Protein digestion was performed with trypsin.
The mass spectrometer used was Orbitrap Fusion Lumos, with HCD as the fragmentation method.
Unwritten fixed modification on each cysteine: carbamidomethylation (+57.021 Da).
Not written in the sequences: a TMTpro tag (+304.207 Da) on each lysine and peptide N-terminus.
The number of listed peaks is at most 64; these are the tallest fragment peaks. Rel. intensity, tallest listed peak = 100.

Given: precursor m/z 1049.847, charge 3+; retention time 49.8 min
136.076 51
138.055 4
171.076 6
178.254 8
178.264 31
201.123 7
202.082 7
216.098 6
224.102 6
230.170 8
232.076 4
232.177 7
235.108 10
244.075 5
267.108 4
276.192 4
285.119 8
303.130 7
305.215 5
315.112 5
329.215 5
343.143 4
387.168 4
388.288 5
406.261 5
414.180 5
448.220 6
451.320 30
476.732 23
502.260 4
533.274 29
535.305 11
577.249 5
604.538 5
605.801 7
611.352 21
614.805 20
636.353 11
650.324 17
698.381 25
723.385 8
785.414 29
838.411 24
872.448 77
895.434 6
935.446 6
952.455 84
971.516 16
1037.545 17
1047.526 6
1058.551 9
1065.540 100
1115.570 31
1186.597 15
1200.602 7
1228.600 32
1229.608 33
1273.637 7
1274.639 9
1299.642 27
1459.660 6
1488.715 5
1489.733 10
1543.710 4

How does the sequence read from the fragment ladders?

The precursor has m/z 1049.847 and charge 3+, which gives a neutral mass of 3146.519 Da.

Take water plus a proton (19.018) as the start and read the y series from the C-terminus:
y1 451.320: +432.302 = K(+304.21)
y2 611.352: +160.032 = C(+57.02)
y3 698.381: +87.029 = S
y4 785.414: +87.033 = S
y5 872.448: +87.034 = S
y6 971.516: +99.068 = V
y7 1058.551: +87.035 = S
y8 1115.570: +57.019 = G
y9 1186.597: +71.027 = A
y10 1273.637: +87.040 = S
MH+ exceeds the last y ion by 1873.89, corresponding to residues not identified by this step

b series, read from the N-terminus, starting from a proton (1.007):
b1 406.261: +405.254 = T with the terminal +304.21
b2 535.305: +129.044 = E
b3 636.353: +101.048 = T
b4 723.385: +87.032 = S
b5 838.411: +115.026 = D
b6 895.434: +57.023 = G
b7 952.455: +57.021 = G
b8 1065.540: +113.085 = L/I
b9 1228.600: +163.060 = Y
b10 1299.642: +71.042 = A
b11 1459.660: +160.018 = C(+57.02)

b 1459.660 plus y 1273.637 differs from the neutral mass plus two protons by 415.24 = residues not identified by this step

Partial sequence: TETSDGGLYAC{415.24}SAGSVSSSCK. L = Leu or Ile.

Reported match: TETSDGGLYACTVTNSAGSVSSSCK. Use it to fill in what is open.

- TVTN: calculated 415.207, observed 415.24
The whole peptide comes to 3146.499 Da, against 3146.519 measured.

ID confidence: near certain, 99%
Fragment assignments: 136.076 [immonium Y]; 201.123 [internal-TV]; 202.082 [internal-NS]; 216.098 [internal-TN]; 232.076 [internal-AC]; 235.108 [internal-YA]; 285.119 [internal-TNS-H2O]; 303.130 [internal-TNS]; 305.215 [intact tag]; 406.261 [b1]; 451.320 [y1]; 535.305 [b2]; 611.352 [y2]; 636.353 [b3]; 698.381 [y3]; 723.385 [b4]; 785.414 [y4]; 838.411 [b5]; 872.448 [y5]; 895.434 [b6]; 952.455 [b7]; 971.516 [y6]; 1037.545 [a8]; 1047.526 [b8-H2O]; 1058.551 [y7]; 1065.540 [b8]; 1115.570 [y8]; 1186.597 [y9]; 1200.602 [a9]; 1228.600 [b9]; 1229.608 [b9 isotope]; 1273.637 [y10]; 1274.639 [y10 isotope]; 1299.642 [b10]; 1459.660 [b11]